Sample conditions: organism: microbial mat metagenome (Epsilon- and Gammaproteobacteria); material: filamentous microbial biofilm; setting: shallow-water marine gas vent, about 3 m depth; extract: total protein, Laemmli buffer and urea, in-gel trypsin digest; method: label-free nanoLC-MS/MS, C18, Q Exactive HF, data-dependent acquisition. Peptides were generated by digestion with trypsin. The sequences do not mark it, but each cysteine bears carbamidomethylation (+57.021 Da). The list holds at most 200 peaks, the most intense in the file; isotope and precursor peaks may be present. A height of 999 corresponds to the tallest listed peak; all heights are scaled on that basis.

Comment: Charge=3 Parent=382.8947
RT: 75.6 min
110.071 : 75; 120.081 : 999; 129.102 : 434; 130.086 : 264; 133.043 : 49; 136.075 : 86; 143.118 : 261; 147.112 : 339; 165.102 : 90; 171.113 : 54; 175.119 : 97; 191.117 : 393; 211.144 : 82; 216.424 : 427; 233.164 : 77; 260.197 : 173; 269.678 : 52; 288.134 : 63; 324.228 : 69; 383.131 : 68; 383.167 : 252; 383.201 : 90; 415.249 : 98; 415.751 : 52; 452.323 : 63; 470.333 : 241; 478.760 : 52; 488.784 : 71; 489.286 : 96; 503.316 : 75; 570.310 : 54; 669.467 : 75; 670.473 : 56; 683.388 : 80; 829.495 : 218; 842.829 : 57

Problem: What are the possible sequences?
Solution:
- VAFCAKPILK (0.99)

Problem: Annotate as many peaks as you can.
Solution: imm F at 120.081, y1-18 at 129.102, y1-17 at 130.086, imm C(cam) at 133.043, a2 at 143.118, y1 at 147.112, b2 at 171.113, internal-PI at 211.144, y2 at 260.197, internal-PIL at 324.228, y7(2+) at 415.249, y7(2+) M+1 at 415.751, y4-18 at 452.323, y4 at 470.333, y8(2+) at 488.784, y6 at 669.467, y6 M+1 at 670.473, y7 at 829.495

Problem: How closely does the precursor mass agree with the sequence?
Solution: With a calculated m/z of 382.8950, the error comes to -0.7 ppm.